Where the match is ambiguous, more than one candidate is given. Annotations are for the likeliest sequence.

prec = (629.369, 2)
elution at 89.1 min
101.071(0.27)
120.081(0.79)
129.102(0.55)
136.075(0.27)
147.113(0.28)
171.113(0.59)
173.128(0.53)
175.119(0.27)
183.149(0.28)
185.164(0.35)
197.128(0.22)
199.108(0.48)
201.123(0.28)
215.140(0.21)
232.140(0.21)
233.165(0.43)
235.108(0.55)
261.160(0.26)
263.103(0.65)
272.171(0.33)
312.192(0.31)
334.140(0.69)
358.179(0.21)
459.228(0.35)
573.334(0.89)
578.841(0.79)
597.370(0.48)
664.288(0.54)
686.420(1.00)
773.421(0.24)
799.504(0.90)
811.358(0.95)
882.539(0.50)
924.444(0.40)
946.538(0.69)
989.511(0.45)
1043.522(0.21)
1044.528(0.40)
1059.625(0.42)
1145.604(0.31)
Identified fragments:
y1 +R 175.119
y2 +P 272.171
y5 +STL 573.334
y6 +L 686.420
y7 +L 799.504
y8 +M[+15.9949] 946.538
y9 +L 1059.625
y10^2 +P 578.841
b2 +TP 199.108
b3 +L 312.192
b4 +M[+15.9949] 459.228
y8-CH4SO 882.539
a2 171.113
prec-CH4SO^2 597.370
int(PLM[+15.9949]) 358.179
First choice: TPLM[+15.9949]LLSTLPR (prob. 0.99)
Mods: oxidation on M4
Formula: C56H100N14O16S
Theoretical neutral mass: 1256.7162 Da
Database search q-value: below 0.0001
Measured neutral mass: 1256.723 Da
Order taken from the database: S7-L9
Probably mixed in: DFALFTDTDGR (2+, m/z 629.29): y2 232.140, b2 263.103, b3 334.140, y6 664.288, y7 811.358, y8 924.444

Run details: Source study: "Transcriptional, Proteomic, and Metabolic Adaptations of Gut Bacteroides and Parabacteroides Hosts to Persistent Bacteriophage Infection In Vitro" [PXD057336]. For digestion, trypsin was used. Spectra were recorded on Orbitrap Exploris 480 using HCD fragmentation.